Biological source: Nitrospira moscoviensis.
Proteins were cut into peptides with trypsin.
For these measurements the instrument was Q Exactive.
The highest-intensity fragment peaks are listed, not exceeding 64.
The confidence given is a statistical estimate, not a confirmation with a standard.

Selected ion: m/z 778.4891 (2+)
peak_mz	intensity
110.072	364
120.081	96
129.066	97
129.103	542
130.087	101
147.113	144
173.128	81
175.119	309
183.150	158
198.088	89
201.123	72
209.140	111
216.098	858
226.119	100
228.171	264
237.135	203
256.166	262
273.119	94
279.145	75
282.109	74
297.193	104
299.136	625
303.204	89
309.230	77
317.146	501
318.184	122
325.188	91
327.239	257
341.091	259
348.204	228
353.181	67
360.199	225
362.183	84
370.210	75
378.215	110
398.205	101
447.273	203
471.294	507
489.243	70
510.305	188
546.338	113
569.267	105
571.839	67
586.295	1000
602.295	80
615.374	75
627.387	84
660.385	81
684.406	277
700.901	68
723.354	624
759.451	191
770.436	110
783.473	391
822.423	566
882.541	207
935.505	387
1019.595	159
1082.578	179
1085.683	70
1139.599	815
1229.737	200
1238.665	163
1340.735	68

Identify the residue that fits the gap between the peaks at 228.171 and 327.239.
Gap: 99.068 | Match: valine (V) | Residue mass: 99.068

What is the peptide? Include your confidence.
VKVPIHVVGGVPAGVK - confident, 99%

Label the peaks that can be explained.
immonium H	110.072
y1-H2O	129.103
y1-NH3	130.087
y1	147.113
int PAG	226.119
b2	228.171
int VVG	256.166
y3	303.204
b3-H2O	309.230
int GVPA	325.188
b3	327.239
int PIH	348.204
int VPIH	447.273
y5	471.294
y11++	510.305
int PIHVV	546.338
y13++	615.374
y7	627.387
y8	684.406
y9	783.473
y10	882.541
y11	1019.595
b11	1085.683
y13	1229.737
Probably co-isolated: TNTVGFIVHPEANR (2+, m/z 777.91): y1 175.119, b2 216.098, b3 317.146, y3 360.199, y4 489.243, y5 586.295, y6 723.354, y7 822.423, y8 935.505, y9 1082.578, y10 1139.599, y11 1238.665